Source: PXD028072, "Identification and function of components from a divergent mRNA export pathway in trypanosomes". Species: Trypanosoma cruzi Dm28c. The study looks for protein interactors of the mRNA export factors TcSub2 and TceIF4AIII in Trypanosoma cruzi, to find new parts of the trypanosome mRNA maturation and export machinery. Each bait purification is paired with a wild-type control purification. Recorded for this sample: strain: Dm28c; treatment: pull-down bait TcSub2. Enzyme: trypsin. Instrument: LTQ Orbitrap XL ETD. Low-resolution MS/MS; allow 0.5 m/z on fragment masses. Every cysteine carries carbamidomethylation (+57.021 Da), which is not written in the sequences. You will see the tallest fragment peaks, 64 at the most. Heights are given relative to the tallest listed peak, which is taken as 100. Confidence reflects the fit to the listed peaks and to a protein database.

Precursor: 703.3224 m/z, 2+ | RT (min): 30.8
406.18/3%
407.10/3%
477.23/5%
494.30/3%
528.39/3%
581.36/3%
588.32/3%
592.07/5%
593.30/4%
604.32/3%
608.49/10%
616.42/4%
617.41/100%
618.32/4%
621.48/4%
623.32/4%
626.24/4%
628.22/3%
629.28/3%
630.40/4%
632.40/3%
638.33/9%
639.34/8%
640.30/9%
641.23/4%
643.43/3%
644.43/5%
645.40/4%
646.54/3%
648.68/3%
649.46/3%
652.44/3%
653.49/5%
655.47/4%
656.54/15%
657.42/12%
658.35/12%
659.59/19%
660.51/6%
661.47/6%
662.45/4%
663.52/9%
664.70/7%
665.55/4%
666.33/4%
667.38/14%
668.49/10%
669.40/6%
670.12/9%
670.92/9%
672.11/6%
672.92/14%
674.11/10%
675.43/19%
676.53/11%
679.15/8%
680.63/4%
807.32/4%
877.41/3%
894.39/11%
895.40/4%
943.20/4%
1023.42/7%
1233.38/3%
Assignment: ATPLESQSDAACR - confident
Formula: C55H92N18O23S; Theoretical neutral mass: 1404.6303 Da; Share of listed intensity explained: 33%; Bond coverage: 7 of 12; From protein: Cysteine dioxygenase (TCDM_01935, V5BT74); Residues: 223-235; Species: Trypanosoma cruzi; Precursor neutral mass: 1404.630 Da; Residues whose order the peaks leave open: A1-T2, P3-L4, S8-D9, A11-R13
Peaks accounted for:
* 406.18 = y3
* 477.23 = y4
* 494.30 = b5-H2O
* 581.36 = b6-H2O
* 608.49 = y11-H2O²⁺
* 617.41 = y11²⁺
* 679.15 = y6
* 807.32 = y7
* 877.41 = y8-NH3
* 894.39 = y8
* 895.40 = y8 iso1
* 1023.42 = y9